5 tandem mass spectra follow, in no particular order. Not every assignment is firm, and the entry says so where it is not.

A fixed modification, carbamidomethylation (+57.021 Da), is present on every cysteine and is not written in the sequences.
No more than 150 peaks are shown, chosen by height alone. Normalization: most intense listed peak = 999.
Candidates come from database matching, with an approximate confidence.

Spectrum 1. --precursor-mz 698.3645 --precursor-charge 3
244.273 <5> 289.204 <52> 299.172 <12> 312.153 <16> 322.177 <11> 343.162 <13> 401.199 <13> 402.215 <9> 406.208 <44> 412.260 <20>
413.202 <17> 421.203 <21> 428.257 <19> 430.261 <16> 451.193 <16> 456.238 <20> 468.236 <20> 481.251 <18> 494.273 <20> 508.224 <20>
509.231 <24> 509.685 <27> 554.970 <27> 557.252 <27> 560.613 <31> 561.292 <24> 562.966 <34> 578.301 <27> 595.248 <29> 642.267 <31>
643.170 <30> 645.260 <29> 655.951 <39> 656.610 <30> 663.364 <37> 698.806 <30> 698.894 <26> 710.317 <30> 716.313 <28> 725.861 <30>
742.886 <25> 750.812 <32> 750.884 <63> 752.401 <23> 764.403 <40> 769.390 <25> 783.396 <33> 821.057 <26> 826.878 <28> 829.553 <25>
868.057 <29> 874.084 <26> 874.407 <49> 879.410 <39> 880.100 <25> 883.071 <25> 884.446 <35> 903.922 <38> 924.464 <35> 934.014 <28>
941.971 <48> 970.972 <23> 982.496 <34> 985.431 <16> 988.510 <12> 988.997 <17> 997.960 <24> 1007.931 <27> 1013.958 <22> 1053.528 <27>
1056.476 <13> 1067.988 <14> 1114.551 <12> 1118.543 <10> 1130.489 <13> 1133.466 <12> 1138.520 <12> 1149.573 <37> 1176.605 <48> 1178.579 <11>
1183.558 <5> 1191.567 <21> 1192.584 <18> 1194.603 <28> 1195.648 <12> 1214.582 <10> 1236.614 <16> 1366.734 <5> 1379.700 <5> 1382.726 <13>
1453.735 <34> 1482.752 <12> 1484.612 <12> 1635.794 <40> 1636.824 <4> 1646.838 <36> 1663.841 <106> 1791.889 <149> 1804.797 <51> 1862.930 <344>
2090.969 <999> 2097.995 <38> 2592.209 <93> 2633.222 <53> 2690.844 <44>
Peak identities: 1862.930: b16 | 1791.889: b15 | 1663.841: b14 | 750.884: b13^2 | 924.464: y16-18^2 | 412.260: y4-18 | 456.238: b4 | 430.261: y4 | 343.162: b3 | 988.510: b17^2 | 1482.752: b13-18
Leading candidate: NIDLATPLHHTWTYQALV, 50%

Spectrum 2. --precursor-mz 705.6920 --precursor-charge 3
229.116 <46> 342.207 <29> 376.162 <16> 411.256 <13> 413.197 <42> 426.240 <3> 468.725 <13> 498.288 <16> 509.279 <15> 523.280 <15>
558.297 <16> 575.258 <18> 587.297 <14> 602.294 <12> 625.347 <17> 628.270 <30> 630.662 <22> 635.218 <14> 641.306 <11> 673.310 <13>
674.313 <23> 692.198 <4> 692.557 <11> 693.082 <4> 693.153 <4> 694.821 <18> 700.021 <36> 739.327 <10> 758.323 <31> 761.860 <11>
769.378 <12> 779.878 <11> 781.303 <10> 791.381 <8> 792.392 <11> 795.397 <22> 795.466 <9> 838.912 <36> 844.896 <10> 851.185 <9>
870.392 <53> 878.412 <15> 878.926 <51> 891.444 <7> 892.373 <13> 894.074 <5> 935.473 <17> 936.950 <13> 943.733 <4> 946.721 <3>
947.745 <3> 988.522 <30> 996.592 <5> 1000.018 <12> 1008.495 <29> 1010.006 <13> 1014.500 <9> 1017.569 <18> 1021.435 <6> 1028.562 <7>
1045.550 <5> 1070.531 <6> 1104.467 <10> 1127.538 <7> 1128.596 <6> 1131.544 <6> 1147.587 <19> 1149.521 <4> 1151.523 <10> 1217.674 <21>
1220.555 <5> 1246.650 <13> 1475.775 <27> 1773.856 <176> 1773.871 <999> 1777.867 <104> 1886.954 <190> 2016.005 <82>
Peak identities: 1773.871: y16 | 1886.954: y17 | 2016.005: y18 | 870.392: y7 | 878.926: y16-17^2 | 229.116: b2 | 838.912: y15^2 | 700.021: precursor-17^3 | 628.270: y5 | 988.522: b9 | 1008.495: y18^2 | 342.207: b3 | 795.397: y14^2 | 935.473: y17-17^2 | 376.162: y3-18 | 1127.538: y10 | 1070.531: y9 | 1045.550: b10
Leading candidate: VEIPSDLLVGSIIEFSCSK and a sodium ion in place of a proton (+21.982 Da), position not fixed by the fragments, 40%

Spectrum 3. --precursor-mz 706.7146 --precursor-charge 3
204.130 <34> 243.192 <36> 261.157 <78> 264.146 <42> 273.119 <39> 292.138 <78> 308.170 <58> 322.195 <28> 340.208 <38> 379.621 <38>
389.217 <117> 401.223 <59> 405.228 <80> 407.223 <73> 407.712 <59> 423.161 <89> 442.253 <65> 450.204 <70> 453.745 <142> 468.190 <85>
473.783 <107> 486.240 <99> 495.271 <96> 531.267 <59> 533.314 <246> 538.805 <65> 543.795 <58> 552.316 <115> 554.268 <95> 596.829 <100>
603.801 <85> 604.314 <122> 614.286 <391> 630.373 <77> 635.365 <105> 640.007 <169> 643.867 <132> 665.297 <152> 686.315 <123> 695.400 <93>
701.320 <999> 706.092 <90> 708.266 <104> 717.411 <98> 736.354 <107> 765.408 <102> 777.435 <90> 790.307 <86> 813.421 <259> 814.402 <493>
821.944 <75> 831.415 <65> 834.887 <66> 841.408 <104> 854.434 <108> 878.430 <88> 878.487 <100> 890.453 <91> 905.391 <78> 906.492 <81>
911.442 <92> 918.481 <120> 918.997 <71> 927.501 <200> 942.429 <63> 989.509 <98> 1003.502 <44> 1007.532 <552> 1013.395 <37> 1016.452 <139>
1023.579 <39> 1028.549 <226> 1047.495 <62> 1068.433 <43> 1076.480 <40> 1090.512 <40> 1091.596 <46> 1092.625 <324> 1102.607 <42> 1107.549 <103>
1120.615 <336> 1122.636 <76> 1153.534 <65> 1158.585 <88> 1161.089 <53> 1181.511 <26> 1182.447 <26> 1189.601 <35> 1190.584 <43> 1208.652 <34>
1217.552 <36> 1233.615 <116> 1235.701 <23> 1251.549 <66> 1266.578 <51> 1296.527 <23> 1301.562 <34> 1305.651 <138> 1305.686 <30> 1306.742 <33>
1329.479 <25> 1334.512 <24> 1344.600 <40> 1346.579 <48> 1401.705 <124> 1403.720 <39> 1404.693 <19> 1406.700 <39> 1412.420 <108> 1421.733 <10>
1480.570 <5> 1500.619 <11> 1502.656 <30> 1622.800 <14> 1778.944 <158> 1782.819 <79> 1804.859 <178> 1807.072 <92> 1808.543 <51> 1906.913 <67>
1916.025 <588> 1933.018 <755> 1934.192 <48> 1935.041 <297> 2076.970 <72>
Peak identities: 701.320: y7 | 1916.025: y18-18 | 814.402: y8 | 614.286: y6 | 813.421: y15-17^2 | 1028.549: y10 | 927.501: y9 | 643.867: b12-18^2 | 1401.705: y13 | 389.217: y4 | 765.408: y14^2 | 486.240: y5 | 405.228: internal-LPGH | 261.157: y3 | 630.373: internal-PGHLKP | 821.944: y15^2 | 918.997: y17^2 | 407.712: y8^2
Leading candidate: ALPGHLKPFETLLSQN(-17.03)QGGK, 60%; or ALPGHLKPFETLLSQ(-17.03)NQGGK, 10%
Same sequence; the site is what is uncertain.

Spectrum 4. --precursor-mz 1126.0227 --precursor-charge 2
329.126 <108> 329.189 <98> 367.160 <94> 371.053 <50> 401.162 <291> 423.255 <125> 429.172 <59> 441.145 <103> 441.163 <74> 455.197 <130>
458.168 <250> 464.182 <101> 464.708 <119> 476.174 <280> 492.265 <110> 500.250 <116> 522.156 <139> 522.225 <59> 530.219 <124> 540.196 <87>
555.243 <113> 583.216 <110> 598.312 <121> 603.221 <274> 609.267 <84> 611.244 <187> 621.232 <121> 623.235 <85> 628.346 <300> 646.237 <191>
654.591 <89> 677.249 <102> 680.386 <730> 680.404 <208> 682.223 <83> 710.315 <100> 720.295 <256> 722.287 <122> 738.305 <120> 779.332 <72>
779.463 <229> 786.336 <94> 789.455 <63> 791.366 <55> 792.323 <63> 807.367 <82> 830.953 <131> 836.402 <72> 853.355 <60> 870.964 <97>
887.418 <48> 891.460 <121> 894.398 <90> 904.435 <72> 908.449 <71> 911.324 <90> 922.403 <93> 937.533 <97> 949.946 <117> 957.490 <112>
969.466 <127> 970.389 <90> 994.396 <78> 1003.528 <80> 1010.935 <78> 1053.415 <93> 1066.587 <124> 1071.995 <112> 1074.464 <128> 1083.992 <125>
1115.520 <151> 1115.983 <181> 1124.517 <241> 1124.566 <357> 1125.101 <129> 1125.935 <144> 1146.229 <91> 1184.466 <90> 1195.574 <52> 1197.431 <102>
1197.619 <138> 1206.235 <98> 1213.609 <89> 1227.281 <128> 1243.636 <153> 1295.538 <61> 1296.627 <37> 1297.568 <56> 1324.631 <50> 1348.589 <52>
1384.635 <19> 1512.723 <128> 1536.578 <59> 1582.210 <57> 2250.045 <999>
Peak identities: 2250.045: precursor | 476.174: b4 | 720.295: b6-18 | 458.168: b4-18 | 779.463: y7 | 680.404: y6 | 1197.619: y11 | 1512.723: y14 | 423.255: y3 | 1066.587: y10 | 621.232: b5-18 | 738.305: b6 | 710.315: a6 | 937.533: y9 | 1053.415: b9 | 1184.466: b10
Leading candidate: ECVSYVNSNMESAVGSLYIK isolated at M+1, 90%
PTMs: only the fixed ones; Residues whose order the peaks leave open: E1-S4, Y5-V6, N7-N9, S12-A13, G15-L17, Y18-K20

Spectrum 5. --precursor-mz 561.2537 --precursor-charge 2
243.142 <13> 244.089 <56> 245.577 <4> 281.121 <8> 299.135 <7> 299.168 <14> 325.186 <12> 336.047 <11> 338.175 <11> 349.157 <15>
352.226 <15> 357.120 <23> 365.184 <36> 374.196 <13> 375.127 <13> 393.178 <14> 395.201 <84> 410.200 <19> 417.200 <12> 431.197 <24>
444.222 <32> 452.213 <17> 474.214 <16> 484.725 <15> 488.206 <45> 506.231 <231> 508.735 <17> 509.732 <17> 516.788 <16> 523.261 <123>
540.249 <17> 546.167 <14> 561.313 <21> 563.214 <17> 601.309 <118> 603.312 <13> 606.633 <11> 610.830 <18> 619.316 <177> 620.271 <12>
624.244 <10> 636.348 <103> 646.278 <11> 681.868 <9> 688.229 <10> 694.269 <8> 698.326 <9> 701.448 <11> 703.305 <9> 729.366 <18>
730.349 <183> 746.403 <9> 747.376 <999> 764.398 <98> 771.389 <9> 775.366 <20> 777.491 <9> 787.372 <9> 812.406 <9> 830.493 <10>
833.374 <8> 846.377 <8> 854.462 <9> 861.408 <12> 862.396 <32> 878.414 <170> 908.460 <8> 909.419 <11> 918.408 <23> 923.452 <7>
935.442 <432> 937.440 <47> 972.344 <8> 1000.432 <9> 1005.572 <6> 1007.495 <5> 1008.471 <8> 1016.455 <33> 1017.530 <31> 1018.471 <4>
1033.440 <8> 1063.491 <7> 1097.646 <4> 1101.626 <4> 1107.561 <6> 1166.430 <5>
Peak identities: none
Leading candidate: unidentified

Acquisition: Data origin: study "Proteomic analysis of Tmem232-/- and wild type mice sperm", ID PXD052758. The sample was sourced from Mus musculus. Digestion was done with trypsin. Mass spectrometer used: timsTOF Pro. Note that fragments of known charge are reported as if singly charged.